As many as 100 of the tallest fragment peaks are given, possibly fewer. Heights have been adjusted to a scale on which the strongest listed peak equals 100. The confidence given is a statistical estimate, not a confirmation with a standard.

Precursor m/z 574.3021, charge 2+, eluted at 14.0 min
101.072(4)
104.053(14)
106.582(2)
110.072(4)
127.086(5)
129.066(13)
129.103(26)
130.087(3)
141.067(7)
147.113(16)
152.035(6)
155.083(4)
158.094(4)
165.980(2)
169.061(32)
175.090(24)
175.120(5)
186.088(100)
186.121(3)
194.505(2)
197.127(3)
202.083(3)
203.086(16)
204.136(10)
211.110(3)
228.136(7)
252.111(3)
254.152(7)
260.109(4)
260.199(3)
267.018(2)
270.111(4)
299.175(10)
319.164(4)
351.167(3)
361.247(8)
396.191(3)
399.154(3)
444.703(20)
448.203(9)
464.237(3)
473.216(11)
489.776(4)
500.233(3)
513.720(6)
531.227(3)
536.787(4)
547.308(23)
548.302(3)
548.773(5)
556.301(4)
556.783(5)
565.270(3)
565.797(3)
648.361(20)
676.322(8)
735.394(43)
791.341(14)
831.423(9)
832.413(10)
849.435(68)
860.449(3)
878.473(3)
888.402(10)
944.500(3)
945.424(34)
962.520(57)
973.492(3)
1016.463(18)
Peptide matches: {"GQLNSTGETLK": "99%"}
Modified residues: none | Chemical formula: C47H82N14O19 | Backbone bonds with an ion: 8 of 10 | Protein: DNA polymerase III subunit alpha (SAMN02745219_02804, A0A1M6K7D6) | Protein positions: 1031-1041 | Order not shown by the fragments: G1-Q2, G7-E8
Peak labels:
m/z 186.088: b2
m/z 849.435: y8
m/z 962.520: y9
m/z 735.394: y7
m/z 169.061: b2-17
m/z 129.103: y1-18
m/z 547.308: y5
m/z 648.361: y6
m/z 147.113: y1
m/z 832.413: y8-17
m/z 888.402: b9
m/z 299.175: b3
m/z 831.423: y8-18
m/z 361.247: y3
m/z 228.136: int LN
m/z 101.072: immonium Q
m/z 536.787: y10-18^2
m/z 158.094: a2
m/z 130.087: y1-17
m/z 396.191: b4-17
m/z 944.500: y9-18
m/z 260.199: y2
m/z 202.083: int NS
m/z 565.797: p-17^2

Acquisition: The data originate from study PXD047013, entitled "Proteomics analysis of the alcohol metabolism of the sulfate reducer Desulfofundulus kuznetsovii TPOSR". Organism of origin: Desulfofundulus sp. TPOSR. Experimental condition: strain: TPOSR (DSM 110707); genome: GCF_011393055.1; material: cells; treatment: lactate (20 mM) as electron donor; time: mid-exponential phase. Digestion protease: trypsin. Instrument = Orbitrap Exploris 480; fragmentation = HCD.